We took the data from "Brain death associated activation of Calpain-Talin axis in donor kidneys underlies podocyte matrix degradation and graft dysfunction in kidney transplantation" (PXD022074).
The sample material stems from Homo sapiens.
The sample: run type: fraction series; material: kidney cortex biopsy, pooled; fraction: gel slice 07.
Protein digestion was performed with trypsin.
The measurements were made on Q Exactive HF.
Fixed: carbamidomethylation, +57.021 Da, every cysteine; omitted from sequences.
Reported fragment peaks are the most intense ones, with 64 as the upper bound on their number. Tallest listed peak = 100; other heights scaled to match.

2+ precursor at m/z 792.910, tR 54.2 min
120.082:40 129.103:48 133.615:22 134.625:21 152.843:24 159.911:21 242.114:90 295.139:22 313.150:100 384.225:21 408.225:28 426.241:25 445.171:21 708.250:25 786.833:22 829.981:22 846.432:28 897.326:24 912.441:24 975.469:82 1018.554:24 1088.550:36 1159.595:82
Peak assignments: 846.43: y7, 975.47: y8 +E, 1088.55: y9 +I, 1159.60: y10 +A, 242.11: b2 +(ac)-AQ, 313.15: b3 +A, 295.14: b3-H2O, 408.23: b4-H2O, 384.23: int QALA
Candidates:
1. (ac)-AQALAIETEAELQR	0.35
Observed mass: 1583.805 Da